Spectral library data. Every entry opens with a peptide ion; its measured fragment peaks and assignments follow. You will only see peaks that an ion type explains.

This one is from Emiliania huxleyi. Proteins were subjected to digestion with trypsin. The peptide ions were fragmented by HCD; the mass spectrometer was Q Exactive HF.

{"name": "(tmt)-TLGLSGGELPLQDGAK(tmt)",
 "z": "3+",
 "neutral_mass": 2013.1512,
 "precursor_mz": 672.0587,
 "peakList": {"101.071": [5.7, "imm. Q"], "102.055": [4.3, "imm. E"], "230.170": [100.0, "cleaved tag"], "244.093": [5.2, "internal GGE"], "331.218": [8.0, "b1"], "339.203": [9.6, "internal PLQ"], "365.208": [9.1, "y5-H2O 2+"], "376.276": [56.1, "y1"], "444.303": [7.6, "b2"], "447.313": [10.1, "y2"], "454.229": [4.1, "internal PLQD"], "473.329": [3.5, "a3"], "501.323": [14.0, "b3"], "504.334": [49.0, "y3"], "586.413": [4.7, "a4"], "614.408": [9.6, "b4"], "619.362": [24.1, "y4"], "701.441": [4.0, "b5"], "730.393": [7.4, "y5-NH3"], "747.421": [5.5, "y5"], "758.460": [3.3, "b6"], "815.482": [6.2, "b7"], "916.530": [4.9, "a8"], "944.525": [21.6, "b8"], "957.557": [4.5, "y7"], "1057.610": [3.6, "b9"]}}
Probability correct: 0.99

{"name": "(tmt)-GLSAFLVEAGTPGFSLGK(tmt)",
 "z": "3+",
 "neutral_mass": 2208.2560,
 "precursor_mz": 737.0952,
 "peakList": {"102.056": [12.1, "imm. E"], "120.081": [93.6, "imm. F"], "155.082": [41.6, "internal PG"], "159.077": [12.8, "internal SA"], "173.092": [7.3, "internal EA-CO"], "183.077": [10.0, "internal EA-H2O"], "201.087": [11.5, "internal EA"], "201.124": [11.1, "internal LS"], "229.119": [17.8, "internal VE"], "230.171": [100.0, "cleaved tag"], "287.192": [7.3, "b1"], "302.150": [8.7, "internal PGF"], "376.276": [72.7, "y1"], "400.276": [11.1, "b2"], "433.298": [78.6, "y2"], "487.308": [14.5, "b3"], "546.382": [31.0, "y3"], "558.346": [39.8, "b4"], "633.414": [28.3, "y4"], "677.417": [9.8, "a5"], "705.414": [75.1, "b5"], "818.498": [54.3, "b6"], "837.503": [8.6, "y6"], "917.567": [11.0, "b7"], "934.557": [15.3, "y7"]}}
Probability correct: 0.99

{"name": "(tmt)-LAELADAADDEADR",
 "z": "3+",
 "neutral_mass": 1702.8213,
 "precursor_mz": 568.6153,
 "peakList": {"102.055": [5.2, "imm. E"], "158.093": [9.4, "y1-NH3"], "175.119": [36.6, "y1"], "230.170": [100.0, "cleaved tag"], "315.260": [6.6, "a1"], "343.255": [15.2, "b1"], "361.183": [6.2, "y3"], "414.292": [13.3, "b2"], "490.226": [8.6, "y4"], "515.340": [4.3, "a3"], "543.334": [44.6, "b3"], "605.253": [7.1, "y5"], "656.419": [19.3, "b4"], "720.280": [4.6, "y6"], "842.483": [7.2, "b6"]}}
Probability correct: 0.99

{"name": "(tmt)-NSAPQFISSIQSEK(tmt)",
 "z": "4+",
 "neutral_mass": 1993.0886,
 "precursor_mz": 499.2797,
 "peakList": {"101.071": [4.4, "imm. Q"], "102.055": [6.6, "imm. E"], "120.081": [79.0, "imm. F"], "230.170": [100.0, "cleaved tag"], "244.158": [3.2, "y2-H2O 2+"], "344.213": [7.9, "b1"], "351.703": [5.7, "y4-H2O 2+"], "376.276": [56.1, "y1"], "403.250": [6.9, "a2"], "413.235": [5.8, "b2-H2O"], "431.245": [25.0, "b2"], "474.287": [8.6, "a3"], "484.272": [3.4, "b3-H2O"], "487.308": [5.3, "y2-H2O"], "502.282": [36.6, "b3"], "505.318": [7.1, "y2"], "592.351": [18.3, "y3"], "727.394": [10.9, "b5"], "874.462": [4.0, "b6"]}}
Probability correct: 0.99

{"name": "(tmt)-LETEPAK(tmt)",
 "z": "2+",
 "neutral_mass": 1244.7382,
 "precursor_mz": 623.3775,
 "peakList": {"102.056": [1.5, "imm. E"], "230.170": [100.0, "cleaved tag"], "315.259": [18.1, "a1"], "343.254": [19.3, "b1"], "376.276": [29.7, "y1"], "444.302": [7.5, "a2"], "447.313": [4.6, "y2"], "472.297": [19.3, "b2"], "544.366": [35.3, "y3"], "545.349": [2.3, "a3"], "555.334": [2.1, "b3-H2O"], "573.345": [9.6, "b3"], "614.372": [1.6, "prec-H2O 2+"], "655.397": [2.2, "y4-H2O"], "673.409": [2.8, "y4"], "674.392": [7.4, "a4"], "684.377": [1.8, "b4-H2O"], "702.387": [11.8, "b4"], "774.457": [4.0, "y5"], "799.440": [1.5, "b5"], "903.499": [3.0, "y6"]}}
Probability correct: 0.99